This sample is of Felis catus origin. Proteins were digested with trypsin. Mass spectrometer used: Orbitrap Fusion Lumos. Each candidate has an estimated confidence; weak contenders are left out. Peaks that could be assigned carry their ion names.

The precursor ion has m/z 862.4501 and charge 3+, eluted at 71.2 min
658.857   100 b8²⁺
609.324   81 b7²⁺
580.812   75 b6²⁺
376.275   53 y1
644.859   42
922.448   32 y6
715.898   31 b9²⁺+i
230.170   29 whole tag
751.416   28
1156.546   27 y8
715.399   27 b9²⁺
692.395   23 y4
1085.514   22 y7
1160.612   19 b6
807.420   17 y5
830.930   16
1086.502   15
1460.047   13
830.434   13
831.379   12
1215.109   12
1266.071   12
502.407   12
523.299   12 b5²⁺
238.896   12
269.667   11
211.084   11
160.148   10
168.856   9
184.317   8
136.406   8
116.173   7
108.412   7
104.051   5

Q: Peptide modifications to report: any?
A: Yes. The peptide carries the following: a TMT 6/10/11-plex tag on the N-terminus, a TMT 6/10/11-plex tag on K2, carbamidomethylation on C14 and a TMT 6/10/11-plex tag on K17.

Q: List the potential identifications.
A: [TMT6plex]-EK[TMT6plex]EAEDGVIAYDDC[Carbamidomethyl]GVK[TMT6plex] (prob. 99%)

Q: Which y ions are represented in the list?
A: y1, y4, y5, y6, y7 and y8.

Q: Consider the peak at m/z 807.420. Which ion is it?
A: The peak at m/z 807.420 belongs to y5, i.e. the last 5 residues (DCGVK), charge 1+.

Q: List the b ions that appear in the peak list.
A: b5, b6, b7, b8 and b9.